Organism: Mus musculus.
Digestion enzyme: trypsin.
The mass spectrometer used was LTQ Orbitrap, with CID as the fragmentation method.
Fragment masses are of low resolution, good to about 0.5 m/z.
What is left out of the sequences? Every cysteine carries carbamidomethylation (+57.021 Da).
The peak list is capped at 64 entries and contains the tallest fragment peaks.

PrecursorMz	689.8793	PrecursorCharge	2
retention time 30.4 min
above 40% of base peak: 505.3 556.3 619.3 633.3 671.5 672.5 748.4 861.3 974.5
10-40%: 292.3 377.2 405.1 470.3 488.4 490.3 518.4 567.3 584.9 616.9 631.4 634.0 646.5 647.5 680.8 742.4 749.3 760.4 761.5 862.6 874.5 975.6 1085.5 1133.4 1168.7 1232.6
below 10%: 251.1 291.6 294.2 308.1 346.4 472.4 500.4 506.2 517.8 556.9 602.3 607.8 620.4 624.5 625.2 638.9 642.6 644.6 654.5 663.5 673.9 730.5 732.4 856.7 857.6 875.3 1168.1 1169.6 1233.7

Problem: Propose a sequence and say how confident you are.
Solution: LPGHLLENPNFK 0.99

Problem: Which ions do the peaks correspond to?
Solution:
294.2,y2
377.2,a4
405.1,b4
490.3,a5
500.4,b5-H2O
505.3,y4
506.2,y4 13C
518.4,b5
556.3,y9 2+
584.9,y10 2+
602.3,y5-NH3
616.9,b11 2+
619.3,y5
620.4,y5 13C
631.4,b6
633.3,y11 2+
680.8,parent-H2O 2+
730.5,y6-H2O
732.4,a7
742.4,b7-H2O
748.4,y6
749.3,y6 13C
760.4,b7
761.5,b7 13C
856.7,b8-H2O
857.6,b8-NH3
861.3,y7
874.5,b8
875.3,b8 13C
974.5,y8
975.6,y8 13C
1085.5,b10
1168.7,y10
1169.6,y10 13C
1232.6,b11
1233.7,b11 13C

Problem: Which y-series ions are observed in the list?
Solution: y2, y4, y5, y6, y7, y8, y9, y10 and y11.

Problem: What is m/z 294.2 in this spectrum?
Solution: You are looking at y2 at m/z 294.2, which corresponds to the last 2 residues (FK), charge 1+.